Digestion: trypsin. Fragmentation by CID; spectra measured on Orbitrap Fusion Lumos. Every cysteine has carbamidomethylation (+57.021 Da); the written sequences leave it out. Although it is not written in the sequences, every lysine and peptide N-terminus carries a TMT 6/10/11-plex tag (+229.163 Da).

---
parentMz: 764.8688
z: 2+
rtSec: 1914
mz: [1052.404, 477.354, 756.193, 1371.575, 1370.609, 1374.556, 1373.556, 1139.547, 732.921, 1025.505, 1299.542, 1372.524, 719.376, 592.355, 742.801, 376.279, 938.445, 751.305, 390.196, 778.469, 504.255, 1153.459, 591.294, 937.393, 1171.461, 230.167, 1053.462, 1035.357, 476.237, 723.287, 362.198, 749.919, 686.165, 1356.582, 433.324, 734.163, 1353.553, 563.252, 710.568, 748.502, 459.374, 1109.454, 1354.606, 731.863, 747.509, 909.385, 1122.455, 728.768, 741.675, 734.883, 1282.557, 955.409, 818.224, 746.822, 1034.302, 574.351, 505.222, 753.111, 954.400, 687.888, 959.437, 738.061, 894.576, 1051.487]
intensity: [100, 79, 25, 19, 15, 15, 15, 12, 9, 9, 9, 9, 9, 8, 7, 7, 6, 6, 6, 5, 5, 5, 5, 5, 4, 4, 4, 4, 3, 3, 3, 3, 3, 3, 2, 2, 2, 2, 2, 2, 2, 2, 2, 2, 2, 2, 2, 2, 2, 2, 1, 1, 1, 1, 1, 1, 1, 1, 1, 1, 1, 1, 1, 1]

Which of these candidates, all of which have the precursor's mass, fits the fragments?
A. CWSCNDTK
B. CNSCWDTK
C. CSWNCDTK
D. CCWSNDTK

B (CNSCWDTK). b and y ions with a match: 7 for A, 12 for B, 7 for C and 7 for D.

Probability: 99%
Peak labels: {"a1": 362.198, "y1": 376.279, "b1": 390.196, "a2": 476.237, "b2": 504.255, "y3-H2O": 574.351, "b3": 591.294, "y3": 592.355, "b4": 751.305, "b5": 937.393, "y5": 938.445, "y6": 1025.505, "b6-NH3": 1035.357, "b6": 1052.404, "y7": 1139.547, "b7": 1153.459}